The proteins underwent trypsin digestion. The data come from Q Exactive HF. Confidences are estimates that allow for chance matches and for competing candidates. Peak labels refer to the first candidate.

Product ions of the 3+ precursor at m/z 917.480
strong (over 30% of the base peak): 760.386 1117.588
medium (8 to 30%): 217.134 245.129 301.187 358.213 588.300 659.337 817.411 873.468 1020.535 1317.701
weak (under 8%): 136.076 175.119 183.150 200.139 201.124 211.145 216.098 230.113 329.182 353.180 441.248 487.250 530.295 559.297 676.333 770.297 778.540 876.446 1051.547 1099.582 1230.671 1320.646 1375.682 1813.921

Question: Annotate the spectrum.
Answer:
y3 +GPK	301.187
y5 +AD	487.250
y6 +T	588.300
y7 +A	659.337
y8 +T	760.386
y9 +I	873.468
y10 +F	1020.535
y11 +P	1117.588
y11^2	559.297
y12 +L	1230.671
y13 +S	1317.701
b2 +AK	200.139
b6	676.333
b8 +SL	876.446
b12	1320.646
y11-H2O	1099.582
LP-CO internal	183.150
LS internal	201.124
LP internal	211.145
TN internal	216.098
PF-CO internal	217.134
TQ internal	230.113
PF internal	245.129
TNI internal	329.182
LPF internal	358.213
PFITA internal	530.295

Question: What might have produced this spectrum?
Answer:
#1 AKM[Oxidation]ELSSLTQTNISLPFITATADGPK (high)

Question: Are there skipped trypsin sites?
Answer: Missed sites: 1, after K2.